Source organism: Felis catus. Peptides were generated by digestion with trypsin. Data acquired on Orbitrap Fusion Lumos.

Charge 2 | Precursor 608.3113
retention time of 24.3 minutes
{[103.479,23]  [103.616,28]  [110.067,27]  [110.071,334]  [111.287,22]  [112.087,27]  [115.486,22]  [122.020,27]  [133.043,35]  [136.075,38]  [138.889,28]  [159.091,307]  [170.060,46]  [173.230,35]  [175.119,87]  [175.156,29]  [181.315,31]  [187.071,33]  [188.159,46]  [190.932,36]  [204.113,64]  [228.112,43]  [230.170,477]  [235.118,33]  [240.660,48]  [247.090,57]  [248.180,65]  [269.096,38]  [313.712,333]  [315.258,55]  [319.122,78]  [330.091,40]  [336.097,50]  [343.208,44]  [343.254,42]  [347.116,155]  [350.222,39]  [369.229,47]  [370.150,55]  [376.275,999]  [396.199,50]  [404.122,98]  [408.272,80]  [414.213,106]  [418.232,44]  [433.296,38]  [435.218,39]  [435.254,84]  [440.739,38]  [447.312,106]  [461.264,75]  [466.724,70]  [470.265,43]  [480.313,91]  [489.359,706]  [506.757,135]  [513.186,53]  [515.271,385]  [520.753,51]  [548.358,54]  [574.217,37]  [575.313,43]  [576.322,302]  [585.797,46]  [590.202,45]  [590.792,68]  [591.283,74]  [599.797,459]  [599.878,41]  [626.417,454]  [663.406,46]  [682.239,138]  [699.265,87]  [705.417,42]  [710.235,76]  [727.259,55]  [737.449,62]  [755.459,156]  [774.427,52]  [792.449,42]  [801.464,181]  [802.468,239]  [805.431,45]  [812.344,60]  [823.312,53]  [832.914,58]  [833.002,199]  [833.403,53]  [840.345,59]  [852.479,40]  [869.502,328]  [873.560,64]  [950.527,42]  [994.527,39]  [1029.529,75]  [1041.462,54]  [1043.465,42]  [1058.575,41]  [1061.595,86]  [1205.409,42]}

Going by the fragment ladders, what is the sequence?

Precursor: m/z 608.3113; charge: 2+; neutral mass: 1214.608 Da.

y ladder, starting at 19.018 for water plus a proton, read from the C-terminus:
y1 376.275: +357.257 = K(+229.16)
y2 489.359: +113.084 = L/I
y3 626.417: +137.058 = H
y4 755.459: +129.042 = E
y5 869.502: +114.043 = N
y6 1029.529: +160.027 = C(+57.02)
MH+ - last y ion: 186.09 = W

b ladder, starting at 1.007 for a proton, read from the N-terminus:
b2 347.116: +346.109 = possibly C(+57.02) + W
b4 590.202: +243.086 = possibly D + Q, or E + N, or G + W
b5 727.259: +137.057 = H
b6 840.345: +113.086 = L/I
What is left from the last b ion to MH+ less water: 357.26 = K(+229.16)

The peptide in the match is WC(cam)NEHLK(tmt), at 1214.607 Da by calculation. Telling L from I takes more than these masses.

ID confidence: very high, 99%
Annotated peaks: immonium H (110.071); immonium C(cam) (133.043); immonium W (159.091); cleaved tag (230.170); a_2 (319.122); b_2 (347.116); y_4-H2O 2+ (369.229); y_1 (376.275); int. C(cam)NE (404.122); y_5 2+ (435.254); y_2 (489.359); y_6-NH3 2+ (506.757); y_6 2+ (515.271); b_4 (590.202); precursor-NH3 2+ (599.797); y_3 (626.417); a_5 (699.265); b_5-NH3 (710.235); b_5 (727.259); y_4-H2O (737.449); y_4 (755.459); a_6 (812.344); b_6-NH3 (823.312); b_6 (840.345); y_5-NH3 (852.479); y_5 (869.502); y_6 (1029.529)